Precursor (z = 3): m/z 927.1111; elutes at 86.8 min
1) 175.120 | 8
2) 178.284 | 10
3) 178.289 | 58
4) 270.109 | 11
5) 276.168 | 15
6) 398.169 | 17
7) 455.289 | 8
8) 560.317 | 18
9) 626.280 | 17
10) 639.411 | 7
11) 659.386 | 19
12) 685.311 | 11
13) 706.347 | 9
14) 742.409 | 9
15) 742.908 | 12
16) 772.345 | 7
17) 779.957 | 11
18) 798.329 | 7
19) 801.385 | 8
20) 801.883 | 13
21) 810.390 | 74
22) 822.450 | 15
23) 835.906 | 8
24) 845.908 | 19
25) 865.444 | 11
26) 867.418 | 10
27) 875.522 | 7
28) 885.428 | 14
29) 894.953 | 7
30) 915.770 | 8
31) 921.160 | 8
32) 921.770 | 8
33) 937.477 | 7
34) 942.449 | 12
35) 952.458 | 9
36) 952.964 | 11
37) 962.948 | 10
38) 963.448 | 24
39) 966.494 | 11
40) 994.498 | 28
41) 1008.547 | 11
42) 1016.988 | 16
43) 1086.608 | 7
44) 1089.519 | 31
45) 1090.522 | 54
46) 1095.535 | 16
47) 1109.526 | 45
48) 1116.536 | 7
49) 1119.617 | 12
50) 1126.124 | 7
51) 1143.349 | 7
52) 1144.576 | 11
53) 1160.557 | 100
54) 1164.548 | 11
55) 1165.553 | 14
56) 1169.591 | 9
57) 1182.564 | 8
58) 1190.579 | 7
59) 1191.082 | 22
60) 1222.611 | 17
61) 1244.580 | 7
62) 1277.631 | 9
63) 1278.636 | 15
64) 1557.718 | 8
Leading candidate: FD(-18.01)GFVHSIGFAPGDQLDGDYVNAVTR - 0.80
Precursor neutral mass: 2778.311 Da
Ions assigned: 1160.557 (b11), 810.390 (y15++), 1109.526 (y10), 1089.519 (b10), 994.498 (y9), 845.908 (y16++), 659.386 (y6), 560.317 (y5), 1222.611 (y11), 626.280 (PGDQLD internal), 398.169 (PGDQ internal), 276.168 (y2), 822.450 (y7), 885.428 (b8), 801.883 (y15-NH3++), 942.449 (b9), 270.109 (PGD internal), 685.311 (b6), 867.418 (b8-H2O), 801.385 (y15-H2O++), 1557.718 (b15), 175.120 (y1), 835.906 (b16++), 772.345 (b7), 937.477 (y8), 1116.536 (y21++)

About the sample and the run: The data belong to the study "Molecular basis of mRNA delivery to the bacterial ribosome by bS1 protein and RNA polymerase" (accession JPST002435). The origin of the sample is Escherichia coli. Whole-cell cross-linking of E. coli, RpoB pull-down, digestion, peptide size-exclusion chromatography fractionation; LC-MS/MS on Orbitrap Fusion Lumos. Sample conditions: fraction: peptide SEC fraction 7. The digestion used trypsin. Note that the data were acquired on Orbitrap Fusion Lumos with HCD fragmentation.